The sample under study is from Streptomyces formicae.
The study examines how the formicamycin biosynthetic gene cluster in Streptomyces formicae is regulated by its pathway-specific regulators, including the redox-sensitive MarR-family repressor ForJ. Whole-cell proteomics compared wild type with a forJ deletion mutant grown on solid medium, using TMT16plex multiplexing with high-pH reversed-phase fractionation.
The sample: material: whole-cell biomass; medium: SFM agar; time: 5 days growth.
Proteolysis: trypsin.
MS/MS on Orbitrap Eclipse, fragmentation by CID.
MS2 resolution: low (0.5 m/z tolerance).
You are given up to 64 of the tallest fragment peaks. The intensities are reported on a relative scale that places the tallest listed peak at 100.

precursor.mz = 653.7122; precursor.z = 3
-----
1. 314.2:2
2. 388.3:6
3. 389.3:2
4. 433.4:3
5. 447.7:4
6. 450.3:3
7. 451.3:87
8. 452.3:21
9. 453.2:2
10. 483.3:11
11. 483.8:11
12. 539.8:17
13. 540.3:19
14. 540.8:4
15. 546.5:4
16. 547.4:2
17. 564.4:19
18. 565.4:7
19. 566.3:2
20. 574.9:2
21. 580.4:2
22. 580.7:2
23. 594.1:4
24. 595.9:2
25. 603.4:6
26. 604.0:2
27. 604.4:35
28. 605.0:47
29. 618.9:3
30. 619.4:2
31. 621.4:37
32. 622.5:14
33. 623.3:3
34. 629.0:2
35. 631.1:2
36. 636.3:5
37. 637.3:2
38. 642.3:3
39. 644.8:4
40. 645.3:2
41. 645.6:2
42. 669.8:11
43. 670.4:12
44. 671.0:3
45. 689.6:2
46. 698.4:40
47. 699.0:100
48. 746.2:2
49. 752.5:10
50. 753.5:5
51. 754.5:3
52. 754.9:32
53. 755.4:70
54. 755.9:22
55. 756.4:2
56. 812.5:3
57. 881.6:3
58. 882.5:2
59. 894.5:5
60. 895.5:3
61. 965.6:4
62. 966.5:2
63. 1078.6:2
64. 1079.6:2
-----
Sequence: [TMTpro]-QFASGVALEMGLK[TMTpro]
How sure: 99%
Mods: a TMTpro tag on the N-terminus and a TMTpro tag on K13
Molecular formula: C76[13C]14H149N17[15N]4O24S
Intensity explained: 51%
Protein match: Iron(III) dicitrate transport system, periplasmic iron-binding protein FecB (KY5_3421, A0A291Q9R6)
Protein's organism: Streptomyces formicae
Neutral mass: 1958.115 Da
Peak assignments:
m/z 451.3: y1
m/z 452.3: y1 isotope
m/z 483.3: b7(2+)
m/z 540.3: b8(2+)
m/z 564.4: y2
m/z 565.4: y2 isotope
m/z 580.4: b2
m/z 603.4: y3-H2O
m/z 604.4: b9(2+)
m/z 621.4: y3
m/z 622.5: y3 isotope
m/z 669.8: b10(2+)
m/z 698.4: b11(2+)
m/z 752.5: y4
m/z 753.5: y4 isotope
m/z 754.9: b12(2+)
m/z 881.6: y5
m/z 882.5: y5 isotope
m/z 894.5: b6
m/z 895.5: b6 isotope
m/z 965.6: b7
m/z 966.5: b7 isotope
m/z 1078.6: b8